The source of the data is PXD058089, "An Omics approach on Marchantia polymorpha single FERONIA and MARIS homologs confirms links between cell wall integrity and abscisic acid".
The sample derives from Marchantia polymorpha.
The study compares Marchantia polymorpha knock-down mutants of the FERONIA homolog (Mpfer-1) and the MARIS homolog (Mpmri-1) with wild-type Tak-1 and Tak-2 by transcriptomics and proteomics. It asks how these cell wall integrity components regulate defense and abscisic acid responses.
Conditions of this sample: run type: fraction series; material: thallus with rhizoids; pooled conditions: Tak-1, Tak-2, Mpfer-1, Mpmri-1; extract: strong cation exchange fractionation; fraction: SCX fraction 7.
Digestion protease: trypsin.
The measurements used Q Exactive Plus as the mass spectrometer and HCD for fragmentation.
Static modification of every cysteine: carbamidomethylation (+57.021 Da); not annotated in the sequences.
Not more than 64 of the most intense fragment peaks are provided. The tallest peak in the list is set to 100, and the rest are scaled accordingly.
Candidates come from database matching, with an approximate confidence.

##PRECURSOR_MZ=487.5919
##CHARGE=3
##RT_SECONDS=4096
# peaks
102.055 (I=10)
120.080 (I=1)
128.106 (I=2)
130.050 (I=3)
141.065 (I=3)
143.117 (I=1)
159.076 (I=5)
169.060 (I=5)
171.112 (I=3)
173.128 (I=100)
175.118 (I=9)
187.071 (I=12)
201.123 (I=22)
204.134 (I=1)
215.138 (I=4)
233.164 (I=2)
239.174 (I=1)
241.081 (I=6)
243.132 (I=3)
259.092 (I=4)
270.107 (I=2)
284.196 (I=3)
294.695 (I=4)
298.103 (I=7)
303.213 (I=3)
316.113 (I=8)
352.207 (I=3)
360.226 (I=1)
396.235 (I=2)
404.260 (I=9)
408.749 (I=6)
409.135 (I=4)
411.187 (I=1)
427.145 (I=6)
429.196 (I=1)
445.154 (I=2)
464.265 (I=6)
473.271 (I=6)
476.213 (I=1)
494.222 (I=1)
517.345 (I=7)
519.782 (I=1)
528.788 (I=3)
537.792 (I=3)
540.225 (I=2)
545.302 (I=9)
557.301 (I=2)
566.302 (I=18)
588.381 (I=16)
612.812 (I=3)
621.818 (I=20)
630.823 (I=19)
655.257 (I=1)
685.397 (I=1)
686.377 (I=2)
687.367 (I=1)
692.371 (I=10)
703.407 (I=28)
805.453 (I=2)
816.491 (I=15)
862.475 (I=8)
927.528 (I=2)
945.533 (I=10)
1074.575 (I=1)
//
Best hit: SLEGEELDALTKR
Assignment confidence: secure, 99%
Modified residues: none | Elemental formula: C61H105N17O24 | Precursor mass error: +1.4 ppm | Bonds covered: 12 of 12 | Observed mass: 1459.754 Da | Residues the ladder does not order: none
Assigned peaks:
mz,ion
102.055,imm E
159.076,internal-EG-CO
169.060,internal-EG-H2O
173.128,a2
175.118,y1
187.071,internal-EG
201.123,b2
215.138,internal-LT
241.081,internal-EE-H2O
243.132,internal-LE
259.092,internal-EE
294.695,y5²⁺
298.103,internal-EGE-H2O
303.213,y2
316.113,internal-EGE
352.207,y6²⁺
404.260,y3
408.749,y7²⁺
429.196,internal-LEGE
445.154,internal-EGEE
464.265,y8-H2O²⁺
473.271,y8²⁺
517.345,y4
528.788,y9-H2O²⁺
537.792,y9²⁺
557.301,y10-H2O²⁺
566.302,y10²⁺
588.381,y5
621.818,y11-H2O²⁺
630.823,y11²⁺
685.397,y6-H2O
686.377,y6-NH3
687.367,y12²⁺
703.407,y6
816.491,y7
927.528,y8-H2O
945.533,y8
1074.575,y9